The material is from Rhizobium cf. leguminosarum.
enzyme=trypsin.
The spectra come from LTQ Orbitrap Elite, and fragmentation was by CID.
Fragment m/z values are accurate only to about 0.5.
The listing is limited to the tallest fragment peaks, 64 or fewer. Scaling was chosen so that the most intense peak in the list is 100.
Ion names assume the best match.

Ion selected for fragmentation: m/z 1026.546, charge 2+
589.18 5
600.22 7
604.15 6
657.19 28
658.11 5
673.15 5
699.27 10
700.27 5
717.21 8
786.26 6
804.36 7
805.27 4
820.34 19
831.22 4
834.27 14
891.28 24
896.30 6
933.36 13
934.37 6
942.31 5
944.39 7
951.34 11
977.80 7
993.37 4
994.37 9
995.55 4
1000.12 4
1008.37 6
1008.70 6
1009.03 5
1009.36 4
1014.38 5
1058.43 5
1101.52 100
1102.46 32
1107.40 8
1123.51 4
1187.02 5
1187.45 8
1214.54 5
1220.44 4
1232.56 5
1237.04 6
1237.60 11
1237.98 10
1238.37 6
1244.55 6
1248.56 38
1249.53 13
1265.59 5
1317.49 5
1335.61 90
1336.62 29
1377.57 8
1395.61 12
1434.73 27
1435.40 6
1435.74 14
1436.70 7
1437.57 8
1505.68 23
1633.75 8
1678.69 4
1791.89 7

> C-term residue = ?
K, that is, lysine.

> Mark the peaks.
- y6, 657.19
- y6 isotope, 658.11
- b7-H2O, 699.27
- b7, 717.21
- b8-H2O, 786.26
- b8, 804.36
- b8 isotope, 805.27
- y7, 820.34
- y8, 891.28
- b9-H2O, 933.36
- b9, 951.34
- y10, 1101.52
- y10 isotope, 1102.46
- b12-H2O, 1214.54
- b12, 1232.56
- y11, 1248.56
- y11 isotope, 1249.53
- y12-H2O, 1317.49
- y12, 1335.61
- y12 isotope, 1336.62
- b13-H2O, 1377.57
- b13, 1395.61
- y13, 1434.73
- y14, 1505.68
- y15, 1633.75
- b16, 1678.69

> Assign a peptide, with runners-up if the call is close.
IFGTQAVSFPIAYGPELNK
Posterior probability: 99%

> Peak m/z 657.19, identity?
m/z 657.19 corresponds to y6, i.e. the last 6 residues (GPELNK), charge 1+.